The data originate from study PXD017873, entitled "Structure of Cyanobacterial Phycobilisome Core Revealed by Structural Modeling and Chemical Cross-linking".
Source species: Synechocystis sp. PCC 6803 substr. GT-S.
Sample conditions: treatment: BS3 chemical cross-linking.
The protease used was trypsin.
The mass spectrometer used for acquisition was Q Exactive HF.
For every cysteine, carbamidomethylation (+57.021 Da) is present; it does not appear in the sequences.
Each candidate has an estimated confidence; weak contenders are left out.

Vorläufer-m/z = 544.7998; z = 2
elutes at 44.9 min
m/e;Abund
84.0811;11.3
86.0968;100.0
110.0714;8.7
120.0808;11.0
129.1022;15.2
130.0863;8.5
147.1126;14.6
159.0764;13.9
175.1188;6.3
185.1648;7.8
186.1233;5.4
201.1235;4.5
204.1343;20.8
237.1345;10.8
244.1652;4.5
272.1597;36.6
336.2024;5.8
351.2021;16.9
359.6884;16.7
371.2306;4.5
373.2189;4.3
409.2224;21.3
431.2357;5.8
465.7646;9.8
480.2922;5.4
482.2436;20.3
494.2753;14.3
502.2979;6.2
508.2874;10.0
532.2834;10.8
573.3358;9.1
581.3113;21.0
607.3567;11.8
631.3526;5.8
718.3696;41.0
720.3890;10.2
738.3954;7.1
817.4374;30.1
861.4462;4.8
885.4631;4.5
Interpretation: TGIVHVMFGK
Match confidence: very high
Modified residues: none
Elemental formula: C50H81N13O12S
Monoisotopic mass: 1087.5848 Da
Explained intensity: 89%
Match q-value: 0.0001
Source protein: Large ribosomal subunit protein uL1 (rplA, P36236)
Residues: 169-178
Protein's organism: Synechocystis sp.
Measured neutral mass: 1087.585 Da
Order not fixed by the main ion series: none
Marked peaks:
Imm-K-NH3: 84.0811
Imm-L/I: 86.0968
Imm-H: 110.0714
Imm-F: 120.0808
y1-H2O: 129.1022
y1-NH3: 130.0863
y1: 147.1126
b2: 159.0764
y2-H2O: 186.1233
y2: 204.1343
internal-VH: 237.1345
a3: 244.1652
b3: 272.1597
internal-VHV: 336.2024
y3: 351.2021
y6 2+: 359.6884
b4: 371.2306
y7 2+: 409.2224
y8 2+: 465.7646
a5: 480.2922
y4: 482.2436
y9 2+: 494.2753
b5: 508.2874
y5: 581.3113
b6: 607.3567
y6: 718.3696
b7-H2O: 720.3890
b7: 738.3954
y7: 817.4374
b8: 885.4631